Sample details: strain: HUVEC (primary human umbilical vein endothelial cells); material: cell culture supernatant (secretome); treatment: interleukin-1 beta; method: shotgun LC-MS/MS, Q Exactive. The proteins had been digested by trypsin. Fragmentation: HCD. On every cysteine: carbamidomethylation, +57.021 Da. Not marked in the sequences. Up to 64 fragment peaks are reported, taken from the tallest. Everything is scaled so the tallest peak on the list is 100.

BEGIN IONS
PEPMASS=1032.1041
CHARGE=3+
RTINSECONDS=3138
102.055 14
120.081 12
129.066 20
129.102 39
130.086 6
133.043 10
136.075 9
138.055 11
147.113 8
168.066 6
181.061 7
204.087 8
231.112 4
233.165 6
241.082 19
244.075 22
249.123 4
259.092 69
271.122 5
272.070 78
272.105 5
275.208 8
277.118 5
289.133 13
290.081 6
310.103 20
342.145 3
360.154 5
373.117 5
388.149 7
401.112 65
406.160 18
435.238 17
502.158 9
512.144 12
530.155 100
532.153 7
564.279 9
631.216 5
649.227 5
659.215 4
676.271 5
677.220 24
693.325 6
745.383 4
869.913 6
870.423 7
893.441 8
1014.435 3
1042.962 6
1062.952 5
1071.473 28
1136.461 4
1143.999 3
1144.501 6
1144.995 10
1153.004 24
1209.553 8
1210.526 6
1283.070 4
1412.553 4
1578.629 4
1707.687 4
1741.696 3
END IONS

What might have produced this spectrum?
[-17.0265]-QCEEFIYGGCEGNQNRFESLEECKK (0.99)

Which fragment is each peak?
imm(E) = 102.055, imm(F) = 120.081, y1-H2O = 129.102, y1-NH3 = 130.086, imm(C(cam)) = 133.043, imm(Y) = 136.075, y1 = 147.113, internal EE-H2O = 241.082, a2 = 244.075, internal EF-CO = 249.123, internal EE = 259.092, b2 = 272.070, y2 = 275.208, internal EF = 277.118, internal CK = 289.133, internal CE = 290.081, a3 = 373.117, internal EEF-H2O = 388.149, b3 = 401.112, internal EEF = 406.160, y3 = 435.238, a4 = 502.158, b4-H2O = 512.144, b4 = 530.155, y4 = 564.279, a5 = 649.227, b5-H2O = 659.215, b5 = 677.220, y5 = 693.325, y14 2+ = 869.913, y14 2+ M+1 = 870.423, y7 = 893.441, y17 2+ = 1042.962, y18-NH3 2+ = 1062.952, y18 2+ = 1071.473, y19-H2O 2+ = 1143.999, y19-H2O 2+ M+1 = 1144.501, y19-H2O 2+ M+2 = 1144.995, y19 2+ = 1153.004, y20 2+ = 1209.553, y21 2+ = 1283.070

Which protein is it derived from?
Tissue factor pathway inhibitor (TFPI, P10646), residues 78 to 102.